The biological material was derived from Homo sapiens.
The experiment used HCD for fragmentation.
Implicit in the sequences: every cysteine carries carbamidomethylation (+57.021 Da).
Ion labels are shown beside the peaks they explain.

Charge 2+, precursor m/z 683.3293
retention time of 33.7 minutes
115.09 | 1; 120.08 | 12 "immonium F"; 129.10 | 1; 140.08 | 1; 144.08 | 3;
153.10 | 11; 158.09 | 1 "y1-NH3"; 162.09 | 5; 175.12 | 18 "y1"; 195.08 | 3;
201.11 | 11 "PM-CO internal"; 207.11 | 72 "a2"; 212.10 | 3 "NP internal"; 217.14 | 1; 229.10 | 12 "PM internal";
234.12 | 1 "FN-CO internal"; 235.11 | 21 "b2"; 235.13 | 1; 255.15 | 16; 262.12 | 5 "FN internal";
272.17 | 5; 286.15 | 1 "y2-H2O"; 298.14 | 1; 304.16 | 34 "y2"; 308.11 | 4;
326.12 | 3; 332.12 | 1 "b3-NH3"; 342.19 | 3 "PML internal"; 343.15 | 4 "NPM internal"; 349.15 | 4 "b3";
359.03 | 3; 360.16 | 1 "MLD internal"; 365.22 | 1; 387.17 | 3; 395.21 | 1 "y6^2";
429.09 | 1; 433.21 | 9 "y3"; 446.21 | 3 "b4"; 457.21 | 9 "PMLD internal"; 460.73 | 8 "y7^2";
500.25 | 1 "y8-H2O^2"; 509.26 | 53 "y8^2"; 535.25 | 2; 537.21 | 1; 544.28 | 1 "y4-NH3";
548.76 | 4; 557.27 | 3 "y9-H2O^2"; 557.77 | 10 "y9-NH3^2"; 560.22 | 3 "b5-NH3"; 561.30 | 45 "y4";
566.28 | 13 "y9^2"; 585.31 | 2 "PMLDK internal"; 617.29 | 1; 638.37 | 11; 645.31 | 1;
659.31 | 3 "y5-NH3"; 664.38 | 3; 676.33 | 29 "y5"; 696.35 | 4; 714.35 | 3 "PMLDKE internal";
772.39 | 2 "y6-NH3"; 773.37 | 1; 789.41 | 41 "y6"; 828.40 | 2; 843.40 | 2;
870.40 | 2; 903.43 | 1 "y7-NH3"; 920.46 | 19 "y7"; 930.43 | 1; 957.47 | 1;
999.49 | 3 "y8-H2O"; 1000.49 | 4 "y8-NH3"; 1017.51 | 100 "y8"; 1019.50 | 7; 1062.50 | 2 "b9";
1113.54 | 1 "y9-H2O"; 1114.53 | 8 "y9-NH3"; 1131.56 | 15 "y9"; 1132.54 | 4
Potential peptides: {"SFNPMLDKEER": "99%"}
Formula: C58H92N16O20S; Mass error: +3.4 ppm; Taxon: Homo sapiens; Precursor neutral mass: 1364.644 Da; Order not fixed by the main ion series: S1-F2